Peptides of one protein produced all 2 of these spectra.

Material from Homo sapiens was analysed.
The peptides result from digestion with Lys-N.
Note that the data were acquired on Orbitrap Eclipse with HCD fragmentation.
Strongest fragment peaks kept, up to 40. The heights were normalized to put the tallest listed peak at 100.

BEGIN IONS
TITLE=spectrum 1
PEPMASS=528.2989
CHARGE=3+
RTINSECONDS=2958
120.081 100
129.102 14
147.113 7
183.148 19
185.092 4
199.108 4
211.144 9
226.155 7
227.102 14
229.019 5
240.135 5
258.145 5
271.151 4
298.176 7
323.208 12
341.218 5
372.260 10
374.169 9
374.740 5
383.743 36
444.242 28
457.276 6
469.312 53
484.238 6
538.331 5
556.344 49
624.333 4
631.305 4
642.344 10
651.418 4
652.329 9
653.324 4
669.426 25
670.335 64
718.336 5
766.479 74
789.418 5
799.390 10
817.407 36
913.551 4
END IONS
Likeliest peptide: KESVPEFPLSPPKK
Conf.: secure
Other contenders: none found
What each peak is: {"120.081": "immonium F", "129.102": "y1-H2O", "147.113": "y1", "183.148": "int(PL-CO)", "185.092": "int(SP)", "199.108": "int(PE-CO)", "211.144": "int(PL)", "226.155": "int(PK)", "227.102": "int(PE)", "240.135": "b2-H2O", "258.145": "b2", "271.151": "b5++", "298.176": "int(PLS)", "323.208": "int(PPK)", "372.260": "y3", "374.169": "int(PEF)", "374.740": "y7-H2O++", "383.743": "y7++", "444.242": "b4", "457.276": "y8++", "469.312": "y4", "538.331": "y5-H2O", "556.344": "y5", "642.344": "a6", "651.418": "y6-H2O", "652.329": "b6-H2O", "669.426": "y6", "670.335": "b6", "766.479": "y7", "799.390": "b7-H2O", "817.407": "b7", "913.551": "y8"}

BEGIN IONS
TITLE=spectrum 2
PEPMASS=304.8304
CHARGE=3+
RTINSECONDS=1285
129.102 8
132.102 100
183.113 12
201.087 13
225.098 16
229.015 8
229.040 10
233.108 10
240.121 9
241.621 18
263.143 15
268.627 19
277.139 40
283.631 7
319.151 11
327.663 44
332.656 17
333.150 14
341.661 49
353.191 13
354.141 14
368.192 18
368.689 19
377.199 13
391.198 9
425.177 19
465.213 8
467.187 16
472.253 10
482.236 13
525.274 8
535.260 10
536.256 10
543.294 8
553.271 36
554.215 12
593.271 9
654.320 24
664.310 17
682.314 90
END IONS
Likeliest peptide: KSHEAEVL
Conf.: secure
Other contenders: none found
What each peak is: {"132.102": "y1", "201.087": "int(EA)", "225.098": "int(SH)", "233.108": "b4-NH3++", "241.621": "b4++", "268.627": "b5-NH3++", "277.139": "b5++", "332.656": "b6-H2O++", "333.150": "b6-NH3++", "341.661": "b6++", "353.191": "b3", "354.141": "int(SHE)", "391.198": "b7++", "425.177": "int(SHEA)", "465.213": "b4-NH3", "467.187": "int(HEAE)", "482.236": "b4", "525.274": "a5", "535.260": "b5-H2O", "553.271": "b5", "654.320": "a6", "664.310": "b6-H2O", "682.314": "b6"}

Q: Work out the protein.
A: Stathmin (STMN1, P16949).

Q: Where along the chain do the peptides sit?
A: KESVPEFPLSPPKK (29-42), KSHEAEVL (62-69).

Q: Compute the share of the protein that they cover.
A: Coverage: 22 of 149 residues, 15%.